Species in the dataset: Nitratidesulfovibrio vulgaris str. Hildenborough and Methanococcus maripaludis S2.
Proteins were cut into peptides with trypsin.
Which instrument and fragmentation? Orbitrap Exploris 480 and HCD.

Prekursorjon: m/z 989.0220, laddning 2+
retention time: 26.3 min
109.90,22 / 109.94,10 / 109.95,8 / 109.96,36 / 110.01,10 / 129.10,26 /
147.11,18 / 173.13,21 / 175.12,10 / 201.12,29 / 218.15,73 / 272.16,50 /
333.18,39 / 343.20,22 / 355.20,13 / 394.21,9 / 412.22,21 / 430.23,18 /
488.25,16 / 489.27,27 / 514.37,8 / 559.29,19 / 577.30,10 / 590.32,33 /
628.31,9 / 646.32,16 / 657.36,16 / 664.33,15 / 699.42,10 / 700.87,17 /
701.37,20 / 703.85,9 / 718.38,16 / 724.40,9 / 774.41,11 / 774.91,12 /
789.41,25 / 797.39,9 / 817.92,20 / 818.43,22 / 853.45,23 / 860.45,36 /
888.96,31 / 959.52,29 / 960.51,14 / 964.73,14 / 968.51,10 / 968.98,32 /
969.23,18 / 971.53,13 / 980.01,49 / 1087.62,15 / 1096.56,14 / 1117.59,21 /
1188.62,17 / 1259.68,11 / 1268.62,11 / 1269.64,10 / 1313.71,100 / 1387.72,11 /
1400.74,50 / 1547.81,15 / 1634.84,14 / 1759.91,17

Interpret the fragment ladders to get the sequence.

The uncharged mass of the precursor at m/z 989.0220 (2+) is 1976.029 Da.

Take water plus a proton (19.018) as the start and read the y series from the C-terminus:
y1 147.11: +128.09 = K
y2 218.15: +71.04 = A
y3 333.18: +115.03 = D
y 489.27: +156.09 = a gap that may be R, or G + V (this step gives no order)
y 590.32: +101.05 = T
y 718.38: +128.06 = Q
y 789.41: +71.03 = A
y 860.45: +71.04 = A
y 959.52: +99.07 = V
y 1087.62: +128.10 = K
y 1313.71: +226.09 = a gap that may be E + P (this step gives no order)
y 1400.74: +87.03 = S
y 1547.81: +147.07 = F
y 1634.84: +87.03 = S
What is left from the last y ion to MH+: 342.20 = a gap that may be R + W (this step gives no order)

b series, N-terminal end first, starting from the mass of a proton (1.007):
b2 201.12: +200.11 = a gap that may be L/I + S, or T + V (this step gives no order)
b3 272.16: +71.04 = A
b4 343.20: +71.04 = A
b5 430.23: +87.03 = S
b6 577.30: +147.07 = F
b7 664.33: +87.03 = S
b 1117.59: +453.26 = a gap of unknown composition
b 1188.62: +71.03 = A
b 1259.68: +71.06 = A
b 1387.72: +128.04 = Q

What the steps support is (200.11 Da)AASFS(226.09 Da)KVAAQT(156.09 Da)DAK; they leave the rest open.

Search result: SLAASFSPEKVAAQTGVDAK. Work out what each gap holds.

- SL: calculated 200.116, observed 200.11
- PE: calculated 226.095, observed 226.09
- GV: calculated 156.090, observed 156.09
Calculated mass 1976.021 Da; observed 1976.029 Da.

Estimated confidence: 99%
Identified fragments:
ion	m/z
y13	1313.71
y2	218.15
b3	272.16
y14	1400.74
precursor-H2O^2	980.01
y3	333.18
y9	860.45
y6	590.32
y18^2	888.96
y10	959.52
b2	201.12
y5	489.27
y1-H2O	129.10
y8	789.41
y17^2	853.45
y16^2 M+1	818.43
b4	343.20
b5-H2O	412.22
a2	173.13
b11	1117.59
y16^2	817.92
y1	147.11
b5	430.23
y14^2	700.87
b12	1188.62
b18	1759.91
y13^2	657.36
y7	718.38
b7-H2O	646.32
y15	1547.81
y11	1087.62
b7	664.33
y16	1634.84
PEK internal	355.20
y15^2 M+1	774.91
b13	1259.68
b14	1387.72
y15^2	774.41
b6	577.30